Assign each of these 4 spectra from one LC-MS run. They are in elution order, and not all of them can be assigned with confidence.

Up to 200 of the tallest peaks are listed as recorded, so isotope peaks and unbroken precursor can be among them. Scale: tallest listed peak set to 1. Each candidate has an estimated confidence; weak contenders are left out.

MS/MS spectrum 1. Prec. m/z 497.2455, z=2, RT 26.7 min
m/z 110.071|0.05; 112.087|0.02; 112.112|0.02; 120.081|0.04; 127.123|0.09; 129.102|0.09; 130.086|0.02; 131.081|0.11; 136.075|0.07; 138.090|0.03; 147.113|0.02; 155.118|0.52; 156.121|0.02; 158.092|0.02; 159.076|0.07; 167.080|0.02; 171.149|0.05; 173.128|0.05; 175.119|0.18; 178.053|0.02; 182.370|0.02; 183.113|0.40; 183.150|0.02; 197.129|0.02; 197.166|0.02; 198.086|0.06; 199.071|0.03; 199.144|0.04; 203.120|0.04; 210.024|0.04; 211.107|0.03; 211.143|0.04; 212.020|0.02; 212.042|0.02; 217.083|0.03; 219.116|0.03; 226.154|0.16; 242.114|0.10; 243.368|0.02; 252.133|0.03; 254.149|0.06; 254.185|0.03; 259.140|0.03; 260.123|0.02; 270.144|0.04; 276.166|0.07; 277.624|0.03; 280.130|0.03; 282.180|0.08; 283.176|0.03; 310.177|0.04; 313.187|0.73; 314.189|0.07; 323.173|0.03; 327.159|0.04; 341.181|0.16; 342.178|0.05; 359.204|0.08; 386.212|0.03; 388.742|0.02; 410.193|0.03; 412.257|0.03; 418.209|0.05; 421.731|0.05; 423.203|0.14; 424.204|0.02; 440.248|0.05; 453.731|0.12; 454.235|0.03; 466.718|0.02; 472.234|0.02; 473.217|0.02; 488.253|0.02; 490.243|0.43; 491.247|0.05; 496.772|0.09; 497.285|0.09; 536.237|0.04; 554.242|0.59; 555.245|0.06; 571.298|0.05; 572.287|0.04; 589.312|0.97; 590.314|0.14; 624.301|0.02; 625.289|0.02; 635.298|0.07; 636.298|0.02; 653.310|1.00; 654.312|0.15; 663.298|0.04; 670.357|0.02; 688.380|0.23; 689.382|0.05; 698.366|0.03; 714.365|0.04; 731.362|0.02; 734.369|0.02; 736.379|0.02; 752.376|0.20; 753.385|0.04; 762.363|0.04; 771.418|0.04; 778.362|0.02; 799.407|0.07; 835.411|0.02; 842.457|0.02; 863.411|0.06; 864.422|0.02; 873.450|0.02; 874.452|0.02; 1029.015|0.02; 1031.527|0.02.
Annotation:
Imm-R-NH3: 112.087
a2: 131.081
y1-NH3: 158.092
b2: 159.076
y1: 175.119
b3: 242.114
int AT(-h2o)V: 254.149
y2-NH3: 259.140
y2: 276.166
y4 2+: 277.624
int T(-h2o)VV: 282.180
a4: 313.187
a4 iso1: 314.189
b4-H2O: 323.173
y5 2+: 327.159
b4: 341.181
y3-CH4SO: 359.204
y7-CH4SO 2+: 386.212
a5: 412.257
y7 2+: 418.209
y8-CH4SO 2+: 421.731
y3: 423.203
y3 iso1: 424.204
b5: 440.248
y8 2+: 453.731
y8 2+ iso1: 454.235
y4-CH4SO: 490.243
y4-CH4SO iso1: 491.247
y4-H2O: 536.237
y4: 554.242
y4 iso1: 555.245
b6: 571.298
y5-CH4SO: 589.312
y5-CH4SO iso1: 590.314
y5-H2O: 635.298
y5-H2O iso1: 636.298
y5: 653.310
y5 iso1: 654.312
y6-CH4SO: 688.380
y6-CH4SO iso1: 689.382
y6-H2O: 734.369
y6: 752.376
y6 iso1: 753.385
y7-CH4SO: 771.418
y7: 835.411
y8-CH4SO: 842.457
Peptide candidates:
* SAT(-h2o)VVMM(ox)TR (confidence 85%)
* none of these (confidence 15%)
Modifications: dehydration on T3 and oxidation on M7; Precursor error: -1.9 ppm; Backbone bonds with an ion: 8 of 8; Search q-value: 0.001; Precursor neutral mass: 992.476 Da; Stretches of unproven order: none

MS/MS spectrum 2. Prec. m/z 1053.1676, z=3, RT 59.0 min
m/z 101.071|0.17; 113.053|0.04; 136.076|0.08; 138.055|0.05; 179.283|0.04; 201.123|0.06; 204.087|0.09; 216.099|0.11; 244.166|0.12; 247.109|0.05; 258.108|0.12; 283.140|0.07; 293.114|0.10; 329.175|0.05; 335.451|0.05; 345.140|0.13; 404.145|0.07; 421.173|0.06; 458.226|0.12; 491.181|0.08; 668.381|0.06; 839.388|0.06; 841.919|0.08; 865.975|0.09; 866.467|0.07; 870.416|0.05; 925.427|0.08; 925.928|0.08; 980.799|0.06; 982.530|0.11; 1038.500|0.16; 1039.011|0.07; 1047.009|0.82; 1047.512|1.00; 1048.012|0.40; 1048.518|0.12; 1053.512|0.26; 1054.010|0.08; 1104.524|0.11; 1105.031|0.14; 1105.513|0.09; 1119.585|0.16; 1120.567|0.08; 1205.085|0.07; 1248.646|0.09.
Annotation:
Imm-Q: 101.071
Imm-Y: 136.076
b2: 201.123
int SQ: 216.099
y2: 244.166
int QE: 258.108
int PGQ: 283.140
int EY: 293.114
int SQE: 345.140
int QEY: 421.173
b4: 458.226
y6: 668.381
y14 2+: 841.919
y9: 982.530
y18-NH3 2+: 1038.500
y18-NH3 2+ iso1: 1039.011
y18 2+: 1047.009
y18 2+ iso1: 1047.512
y18 2+ iso2: 1048.012
y18 2+ iso3: 1048.518
y19 2+: 1104.524
y19 2+ iso1: 1105.031
y10: 1119.585
y11: 1248.646
Peptide candidates:
* LSQEYESIDPGQQFTWEHSNLE(-h2o)ANKPK (confidence 25%)
* LSQEYESIDPGQQFTWEHS(-h2o)NLEANKPK (confidence 10%)
* none of these (confidence 65%)
Precursor neutral mass: 3156.481 Da

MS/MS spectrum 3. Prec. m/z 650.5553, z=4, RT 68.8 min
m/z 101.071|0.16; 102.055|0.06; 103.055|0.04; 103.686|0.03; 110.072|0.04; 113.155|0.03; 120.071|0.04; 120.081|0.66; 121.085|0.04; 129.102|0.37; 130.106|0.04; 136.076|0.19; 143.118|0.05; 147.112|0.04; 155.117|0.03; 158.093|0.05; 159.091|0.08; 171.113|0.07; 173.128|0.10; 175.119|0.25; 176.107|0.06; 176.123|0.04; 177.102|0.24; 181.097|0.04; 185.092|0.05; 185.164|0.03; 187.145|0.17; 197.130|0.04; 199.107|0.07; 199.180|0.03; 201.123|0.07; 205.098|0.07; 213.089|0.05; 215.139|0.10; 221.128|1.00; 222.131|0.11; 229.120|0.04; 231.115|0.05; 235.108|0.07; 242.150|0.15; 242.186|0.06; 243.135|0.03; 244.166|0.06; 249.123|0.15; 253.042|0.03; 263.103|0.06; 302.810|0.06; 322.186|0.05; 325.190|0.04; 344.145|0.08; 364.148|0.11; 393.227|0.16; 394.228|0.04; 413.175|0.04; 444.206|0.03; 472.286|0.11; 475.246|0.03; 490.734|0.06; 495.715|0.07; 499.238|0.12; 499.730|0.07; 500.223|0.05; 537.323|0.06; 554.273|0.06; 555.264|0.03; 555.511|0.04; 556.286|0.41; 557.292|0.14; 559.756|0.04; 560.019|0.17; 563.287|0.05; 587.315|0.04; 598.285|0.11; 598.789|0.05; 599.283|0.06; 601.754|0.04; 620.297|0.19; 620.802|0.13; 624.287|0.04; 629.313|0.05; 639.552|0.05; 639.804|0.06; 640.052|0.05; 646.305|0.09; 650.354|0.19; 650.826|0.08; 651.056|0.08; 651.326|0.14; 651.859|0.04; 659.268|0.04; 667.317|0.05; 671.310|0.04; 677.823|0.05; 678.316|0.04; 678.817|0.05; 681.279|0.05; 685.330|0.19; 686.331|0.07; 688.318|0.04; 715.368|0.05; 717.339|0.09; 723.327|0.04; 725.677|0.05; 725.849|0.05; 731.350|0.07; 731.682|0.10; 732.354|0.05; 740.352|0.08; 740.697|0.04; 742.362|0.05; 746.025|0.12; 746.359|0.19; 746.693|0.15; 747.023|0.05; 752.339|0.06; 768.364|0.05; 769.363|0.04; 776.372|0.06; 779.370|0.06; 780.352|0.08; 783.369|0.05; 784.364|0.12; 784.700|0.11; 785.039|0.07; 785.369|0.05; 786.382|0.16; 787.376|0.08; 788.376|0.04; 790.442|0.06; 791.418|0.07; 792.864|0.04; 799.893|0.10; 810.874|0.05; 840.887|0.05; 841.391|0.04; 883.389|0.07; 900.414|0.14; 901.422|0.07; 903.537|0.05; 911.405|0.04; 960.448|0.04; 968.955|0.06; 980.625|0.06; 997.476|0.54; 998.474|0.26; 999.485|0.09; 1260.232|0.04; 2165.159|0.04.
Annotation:
Imm-E: 102.055
Imm-F: 120.081
Imm-F iso1: 121.085
Imm-Y: 136.076
y1-NH3: 158.093
int PT-CO: 171.113
y1: 175.119
y1 iso1: 176.123
int PT-H2O: 181.097
int DP-CO: 185.092
int PT: 199.107
int DL-CO: 201.123
int DP: 213.089
a2: 221.128
a2 iso1: 222.131
int DL: 229.120
b2-H2O: 231.115
int YA: 235.108
int LK: 242.186
b2: 249.123
int FD: 263.103
y2: 322.186
b3: 364.148
y3: 393.227
y3 iso1: 394.228
y8-NH3 2+: 490.734
y8 2+: 499.238
y9-H2O 2+: 554.273
y4: 556.286
y4 iso1: 557.292
y9 2+: 563.287
y16 3+: 646.305
y5-H2O: 667.317
y5: 685.330
y5 iso1: 686.331
y19 3+: 746.025
y19 3+ iso1: 746.359
y19 3+ iso2: 746.693
y19 3+ iso3: 747.023
y12-NH3 2+: 752.339
y6-H2O: 768.364
y6-H2O iso1: 769.363
y20 3+: 784.364
y20 3+ iso1: 784.700
y20 3+ iso2: 785.039
y20 3+ iso3: 785.369
y6: 786.382
b14-H2O 2+: 792.864
y7-NH3: 883.389
y7: 900.414
y7 iso1: 901.422
y16-NH3 2+: 960.448
y16 2+: 968.955
y8: 997.476
y8 iso1: 998.474
y8 iso2: 999.485
Peptide candidates:
* TFDPTTAFVVEDLKPNTEYAFR, carrying a calcium ion in place of two protons (+37.947 Da) at an undetermined site (confidence 90%)
Precursor neutral mass: 2598.192 Da

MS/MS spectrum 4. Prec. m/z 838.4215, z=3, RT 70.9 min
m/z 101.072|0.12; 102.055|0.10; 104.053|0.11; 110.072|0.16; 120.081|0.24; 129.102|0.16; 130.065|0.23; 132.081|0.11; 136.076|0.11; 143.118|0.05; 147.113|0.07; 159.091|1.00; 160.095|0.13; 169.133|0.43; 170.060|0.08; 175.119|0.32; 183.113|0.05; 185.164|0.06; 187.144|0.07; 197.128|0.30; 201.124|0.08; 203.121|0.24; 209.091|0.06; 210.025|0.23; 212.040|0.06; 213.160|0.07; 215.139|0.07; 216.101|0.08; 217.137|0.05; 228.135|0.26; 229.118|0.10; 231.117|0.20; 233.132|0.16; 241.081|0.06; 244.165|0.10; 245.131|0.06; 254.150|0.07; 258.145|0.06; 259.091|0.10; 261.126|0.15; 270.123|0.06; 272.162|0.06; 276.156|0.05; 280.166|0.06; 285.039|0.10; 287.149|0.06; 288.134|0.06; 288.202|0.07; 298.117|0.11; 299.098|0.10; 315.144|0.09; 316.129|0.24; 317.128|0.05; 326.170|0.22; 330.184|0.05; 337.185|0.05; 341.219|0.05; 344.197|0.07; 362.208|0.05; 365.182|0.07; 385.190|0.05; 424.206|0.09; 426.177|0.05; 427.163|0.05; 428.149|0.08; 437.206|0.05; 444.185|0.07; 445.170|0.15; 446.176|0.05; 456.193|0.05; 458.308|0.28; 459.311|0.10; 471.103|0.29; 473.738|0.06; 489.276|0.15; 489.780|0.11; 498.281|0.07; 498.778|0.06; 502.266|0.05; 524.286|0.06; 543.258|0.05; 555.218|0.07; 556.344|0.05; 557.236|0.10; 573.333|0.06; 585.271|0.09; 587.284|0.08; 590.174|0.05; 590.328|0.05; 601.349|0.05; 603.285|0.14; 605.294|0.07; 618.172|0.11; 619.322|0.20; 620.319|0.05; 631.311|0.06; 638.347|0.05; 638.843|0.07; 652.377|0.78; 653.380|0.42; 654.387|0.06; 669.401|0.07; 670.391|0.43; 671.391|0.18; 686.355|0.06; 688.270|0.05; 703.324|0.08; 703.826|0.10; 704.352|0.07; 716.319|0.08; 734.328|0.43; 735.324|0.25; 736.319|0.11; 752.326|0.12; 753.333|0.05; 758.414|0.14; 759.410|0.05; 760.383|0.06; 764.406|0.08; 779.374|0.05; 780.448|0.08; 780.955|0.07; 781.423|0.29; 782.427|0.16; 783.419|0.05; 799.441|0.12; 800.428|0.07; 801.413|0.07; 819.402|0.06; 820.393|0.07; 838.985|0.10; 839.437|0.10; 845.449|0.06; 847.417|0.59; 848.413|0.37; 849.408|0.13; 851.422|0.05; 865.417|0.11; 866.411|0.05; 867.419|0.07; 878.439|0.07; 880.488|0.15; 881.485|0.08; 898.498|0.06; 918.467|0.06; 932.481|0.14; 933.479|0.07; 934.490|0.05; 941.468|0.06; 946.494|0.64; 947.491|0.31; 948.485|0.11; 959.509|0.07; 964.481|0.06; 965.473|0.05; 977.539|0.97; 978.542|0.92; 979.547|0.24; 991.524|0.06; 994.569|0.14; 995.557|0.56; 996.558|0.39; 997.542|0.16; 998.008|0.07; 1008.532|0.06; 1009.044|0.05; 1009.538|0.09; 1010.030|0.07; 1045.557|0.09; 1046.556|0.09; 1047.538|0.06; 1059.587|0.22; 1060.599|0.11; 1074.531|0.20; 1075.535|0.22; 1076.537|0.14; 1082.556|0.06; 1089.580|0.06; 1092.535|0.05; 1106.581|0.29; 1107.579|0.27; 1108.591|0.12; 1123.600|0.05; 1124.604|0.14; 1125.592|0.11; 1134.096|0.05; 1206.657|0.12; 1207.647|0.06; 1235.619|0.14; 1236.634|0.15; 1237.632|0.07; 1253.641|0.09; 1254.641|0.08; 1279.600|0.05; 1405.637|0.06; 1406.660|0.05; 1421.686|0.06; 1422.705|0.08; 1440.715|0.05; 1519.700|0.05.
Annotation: nothing assigned
Peptide candidates: none found
Precursor neutral mass: 2512.243 Da

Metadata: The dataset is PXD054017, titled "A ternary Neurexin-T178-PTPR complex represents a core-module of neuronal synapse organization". Organisms in this study: Mus musculus and Rattus norvegicus. Digestion of the proteins employed trypsin.